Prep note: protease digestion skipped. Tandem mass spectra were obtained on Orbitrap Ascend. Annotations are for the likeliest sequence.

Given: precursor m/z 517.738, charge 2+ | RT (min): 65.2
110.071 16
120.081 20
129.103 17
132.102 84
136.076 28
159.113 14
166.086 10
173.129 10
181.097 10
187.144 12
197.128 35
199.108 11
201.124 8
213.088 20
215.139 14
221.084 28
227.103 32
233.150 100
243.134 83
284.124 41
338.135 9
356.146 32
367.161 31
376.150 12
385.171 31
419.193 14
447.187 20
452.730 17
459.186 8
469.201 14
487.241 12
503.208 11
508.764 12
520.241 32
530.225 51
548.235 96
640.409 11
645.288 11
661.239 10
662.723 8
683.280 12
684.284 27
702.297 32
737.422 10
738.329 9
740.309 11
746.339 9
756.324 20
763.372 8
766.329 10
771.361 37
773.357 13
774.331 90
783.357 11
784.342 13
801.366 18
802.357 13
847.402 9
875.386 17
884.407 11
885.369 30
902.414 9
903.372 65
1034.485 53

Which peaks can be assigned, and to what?
m/z 132.102: y1 +L
m/z 487.241: y4 +PEE
m/z 376.150: b3 +YPD
m/z 447.187: b4 +A
m/z 548.235: b5 +T
m/z 645.288: b6 +P
m/z 774.331: b7 +E
m/z 903.372: b8 +E
m/z 243.134: y2-H2O
m/z 530.225: b5-H2O
m/z 756.324: b7-H2O
m/z 885.369: b8-H2O
m/z 419.193: a4
m/z 520.241: a5
m/z 746.339: a7
m/z 284.124: internal PDA
m/z 338.135: internal PEE-H2O
m/z 356.146: internal PEE
m/z 385.171: internal PDAT
m/z 136.076: Imm-Y

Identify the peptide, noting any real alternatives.
YPDATPEEL
Estimated confidence: 0.90
Alternative assignments: PYDATPEEL (confidence 0.10)

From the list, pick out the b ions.
b3, b4, b5, b6, b7 and b8.

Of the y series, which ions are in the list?
y1 and y4.

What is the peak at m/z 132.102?
The signal at m/z 132.102 corresponds to y1, namely the last residue (L), charge 1+.